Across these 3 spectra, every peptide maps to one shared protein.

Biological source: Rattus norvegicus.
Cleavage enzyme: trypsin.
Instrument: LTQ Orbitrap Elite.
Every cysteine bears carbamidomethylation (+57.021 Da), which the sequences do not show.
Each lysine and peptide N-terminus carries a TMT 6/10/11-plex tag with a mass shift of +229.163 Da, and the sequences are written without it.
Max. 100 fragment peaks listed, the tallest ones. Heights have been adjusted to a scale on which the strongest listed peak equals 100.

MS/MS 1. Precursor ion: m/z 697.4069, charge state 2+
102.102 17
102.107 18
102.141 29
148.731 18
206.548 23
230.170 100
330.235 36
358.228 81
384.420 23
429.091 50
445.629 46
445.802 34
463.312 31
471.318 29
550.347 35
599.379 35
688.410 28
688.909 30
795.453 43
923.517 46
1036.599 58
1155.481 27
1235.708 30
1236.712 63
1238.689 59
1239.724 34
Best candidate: QIQSSASSK
Posterior probability: 0.99
Could also be: none
Annotated peaks: 463.312 (y2 +SK), 550.347 (y3 +S), 795.453 (y6 +SSA), 923.517 (y7 +Q), 1036.599 (y8 +I), 358.228 (b1 +Q), 471.318 (b2 +I), 599.379 (b3 +Q), 330.235 (a1), 688.410 (precursor-18(2+)), 688.909 (precursor-17(2+))

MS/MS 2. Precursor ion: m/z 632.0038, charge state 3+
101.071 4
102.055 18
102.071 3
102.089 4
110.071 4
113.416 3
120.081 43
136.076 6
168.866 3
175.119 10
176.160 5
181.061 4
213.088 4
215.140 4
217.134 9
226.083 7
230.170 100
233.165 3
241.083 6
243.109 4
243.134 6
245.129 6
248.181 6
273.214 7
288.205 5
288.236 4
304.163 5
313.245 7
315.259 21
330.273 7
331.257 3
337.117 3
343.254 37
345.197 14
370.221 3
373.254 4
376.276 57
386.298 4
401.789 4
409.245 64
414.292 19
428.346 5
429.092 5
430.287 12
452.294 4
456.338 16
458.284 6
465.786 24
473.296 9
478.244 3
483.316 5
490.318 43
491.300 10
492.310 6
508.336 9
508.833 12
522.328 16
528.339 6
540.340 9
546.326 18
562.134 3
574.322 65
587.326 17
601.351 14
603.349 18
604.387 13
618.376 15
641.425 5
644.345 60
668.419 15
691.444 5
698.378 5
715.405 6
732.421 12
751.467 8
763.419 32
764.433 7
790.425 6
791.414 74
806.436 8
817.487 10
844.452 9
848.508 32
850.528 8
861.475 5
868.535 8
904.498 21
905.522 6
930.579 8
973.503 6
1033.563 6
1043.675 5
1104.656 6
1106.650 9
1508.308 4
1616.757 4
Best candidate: DIEGFLEENQNK
Posterior probability: 0.99
Could also be: none
Annotated peaks: 376.276 (y1 +K), 490.318 (y2 +N), 618.376 (y3 +Q), 732.421 (y4 +N), 345.197 (b1 +D), 458.284 (b2 +I), 587.326 (b3 +E), 644.345 (b4 +G), 791.414 (b5 +F), 904.498 (b6 +L), 473.296 (y2-17), 601.351 (y3-17), 430.287 (a2), 763.419 (a5), 101.071 (immonium Q), 102.055 (immonium E), 120.081 (immonium F), 230.170 (cleaved tag)

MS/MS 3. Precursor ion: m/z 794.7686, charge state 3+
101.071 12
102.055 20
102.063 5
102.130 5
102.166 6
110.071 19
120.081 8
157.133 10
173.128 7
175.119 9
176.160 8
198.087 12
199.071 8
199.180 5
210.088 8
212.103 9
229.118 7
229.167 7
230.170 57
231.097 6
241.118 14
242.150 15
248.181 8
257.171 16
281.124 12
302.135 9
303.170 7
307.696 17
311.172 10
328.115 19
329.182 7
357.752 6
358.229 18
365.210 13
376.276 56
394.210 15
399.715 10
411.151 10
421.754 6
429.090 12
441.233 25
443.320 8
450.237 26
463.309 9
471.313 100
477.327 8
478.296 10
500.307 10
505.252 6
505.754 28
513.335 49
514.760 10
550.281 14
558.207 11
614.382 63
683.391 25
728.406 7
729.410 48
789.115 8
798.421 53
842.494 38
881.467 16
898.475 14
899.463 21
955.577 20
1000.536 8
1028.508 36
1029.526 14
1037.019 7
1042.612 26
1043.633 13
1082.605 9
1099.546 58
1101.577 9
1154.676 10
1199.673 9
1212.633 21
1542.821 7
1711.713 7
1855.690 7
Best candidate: GALPDDTEALQSLIDTHK
Posterior probability: 0.99
Could also be: none
Annotated peaks: 376.276 (y1 +K), 513.335 (y2 +H), 257.171 (y2(2+)), 614.382 (y3 +T), 307.696 (y3(2+)), 729.410 (y4 +D), 365.210 (y4(2+)), 842.494 (y5 +I), 421.754 (y5(2+)), 955.577 (y6 +L), 478.296 (y6(2+)), 1042.612 (y7 +S), 358.229 (b2 +GA), 471.313 (b3 +L), 683.391 (b5 +PD), 798.421 (b6 +D), 899.463 (b7 +T), 1028.508 (b8 +E), 1099.546 (b9 +A), 1212.633 (b10 +L), 443.320 (a3), 229.118 (int. ID), 231.097 (int. TE), 242.150 (int. LQ), 302.135 (int. TEA), 311.172 (int. LQS-18), 328.115 (int. PDD), 329.182 (int. LQS), 558.207 (int. PDDTE), 101.071 (immonium Q), 102.055 (immonium E), 110.071 (immonium H), 230.170 (cleaved tag)

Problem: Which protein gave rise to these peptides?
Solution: Microtubule-actin cross-linking factor 1 (Macf1, D3ZHV2).